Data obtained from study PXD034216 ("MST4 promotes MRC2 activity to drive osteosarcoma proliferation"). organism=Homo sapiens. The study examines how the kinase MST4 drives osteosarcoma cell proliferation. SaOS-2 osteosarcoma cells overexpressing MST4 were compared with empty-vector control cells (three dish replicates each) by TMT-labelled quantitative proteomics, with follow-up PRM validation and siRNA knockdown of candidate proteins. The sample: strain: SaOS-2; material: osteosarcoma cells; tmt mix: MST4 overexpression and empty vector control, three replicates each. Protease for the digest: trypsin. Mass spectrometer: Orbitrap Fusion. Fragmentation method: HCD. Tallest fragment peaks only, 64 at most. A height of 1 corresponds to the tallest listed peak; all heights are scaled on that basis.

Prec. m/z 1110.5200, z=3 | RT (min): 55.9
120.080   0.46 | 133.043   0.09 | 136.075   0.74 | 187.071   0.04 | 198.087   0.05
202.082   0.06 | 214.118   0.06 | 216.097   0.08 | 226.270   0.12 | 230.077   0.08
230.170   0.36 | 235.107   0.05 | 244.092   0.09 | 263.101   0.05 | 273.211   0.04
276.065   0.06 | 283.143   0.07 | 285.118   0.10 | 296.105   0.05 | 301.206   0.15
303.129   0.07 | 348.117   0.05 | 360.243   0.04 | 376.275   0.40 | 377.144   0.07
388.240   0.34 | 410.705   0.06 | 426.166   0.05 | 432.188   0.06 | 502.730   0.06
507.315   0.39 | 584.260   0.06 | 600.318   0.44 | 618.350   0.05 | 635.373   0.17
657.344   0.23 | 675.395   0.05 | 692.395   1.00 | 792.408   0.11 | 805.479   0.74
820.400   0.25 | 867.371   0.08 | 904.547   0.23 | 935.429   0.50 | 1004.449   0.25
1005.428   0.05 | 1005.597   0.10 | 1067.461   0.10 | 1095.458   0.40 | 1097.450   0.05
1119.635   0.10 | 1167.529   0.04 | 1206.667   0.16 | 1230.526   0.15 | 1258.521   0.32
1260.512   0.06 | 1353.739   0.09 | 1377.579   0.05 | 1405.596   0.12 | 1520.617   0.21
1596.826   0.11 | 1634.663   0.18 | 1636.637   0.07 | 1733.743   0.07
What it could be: {"(+229.16)-ASPDGYDC(+57.02)YFDNVGGEFSNTVIGQMK(+229.16)": "almost certain"}
PTMs: a TMT 6/10/11-plex tag on the N-terminus, carbamidomethylation on C8 and a TMT 6/10/11-plex tag on K26
Molecular formula: C140[13C]8H219N33[15N]2O48S2
Monoisotopic mass: 3328.5422 Da
Mass error: -1.2 ppm
Share of listed intensity explained: 88%
Cleavages seen: 22 of 25
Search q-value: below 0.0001
Source protein: Prostaglandin reductase 1 (PTGR1, Q14914)
Fragment annotation:
692.395: y4
136.075: imm(Y)
805.479: y5
935.429: b7
120.080: imm(F)
600.318: b4
1095.458: b8
376.275: y1
507.315: y2
230.170: tag ion
388.240: b2
1258.521: b9
820.400: b6
904.547: y6
657.344: b5
1520.617: b11
1634.663: b12
635.373: y3
1206.667: y9
301.206: b1
1230.526: a9
1405.596: b10
1596.826: y13
792.408: a6
1119.635: y8
285.118: internal SNT-18
1005.597: y7
1067.461: a8
133.043: imm(C(cam))
244.092: internal GGE
1353.739: y10
216.097: internal NT
230.077: internal DN
303.129: internal SNT
377.144: internal FDN
202.082: internal SN
276.065: internal DC(+57.02)
214.118: internal NV
618.350: y3-17
198.087: internal NT-18
235.107: internal FS
263.101: internal FD
426.166: internal YFD
360.243: a2
273.211: a1
187.071: internal GE